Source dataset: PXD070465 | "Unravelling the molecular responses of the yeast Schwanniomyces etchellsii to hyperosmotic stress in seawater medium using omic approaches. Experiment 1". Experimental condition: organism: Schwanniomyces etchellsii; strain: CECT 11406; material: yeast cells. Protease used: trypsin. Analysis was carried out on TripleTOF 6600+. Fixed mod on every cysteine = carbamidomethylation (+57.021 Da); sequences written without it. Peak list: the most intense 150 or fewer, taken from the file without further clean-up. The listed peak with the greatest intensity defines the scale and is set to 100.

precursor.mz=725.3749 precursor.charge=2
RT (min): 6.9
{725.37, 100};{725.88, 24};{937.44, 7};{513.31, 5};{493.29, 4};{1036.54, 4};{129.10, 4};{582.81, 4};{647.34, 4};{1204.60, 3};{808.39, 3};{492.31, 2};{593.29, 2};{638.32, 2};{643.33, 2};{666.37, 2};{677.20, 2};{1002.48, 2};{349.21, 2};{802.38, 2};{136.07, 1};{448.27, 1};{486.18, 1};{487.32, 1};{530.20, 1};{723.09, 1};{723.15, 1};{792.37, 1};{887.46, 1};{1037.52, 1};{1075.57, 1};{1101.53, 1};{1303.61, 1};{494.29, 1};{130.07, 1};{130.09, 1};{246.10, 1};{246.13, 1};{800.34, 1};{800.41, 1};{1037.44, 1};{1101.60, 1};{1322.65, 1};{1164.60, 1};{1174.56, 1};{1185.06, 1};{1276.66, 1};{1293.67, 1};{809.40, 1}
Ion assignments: 349.21 [y3] | 808.39 [y8] | 937.44 [y9] | 1164.60 [y11] | 582.81 [y11++] | 1293.67 [y12] | 647.34 [y12++] | 513.31 [b5] | 800.41 [b8] | 887.46 [b9] | 1002.48 [b10] | 1101.53 [b11] | 1303.61 [b13] | 638.32 [y12-H2O++] | 593.29 [b12-NH3++] | 129.10 [a2] | 725.37 [precursor++] | 725.88 [precursor++ isotope] | 809.40 [y8 isotope]
Top candidate: GVEKVESASDVTTK, very high
Chemical formula: C60H104N16O25
Precursor error: -0.4 ppm
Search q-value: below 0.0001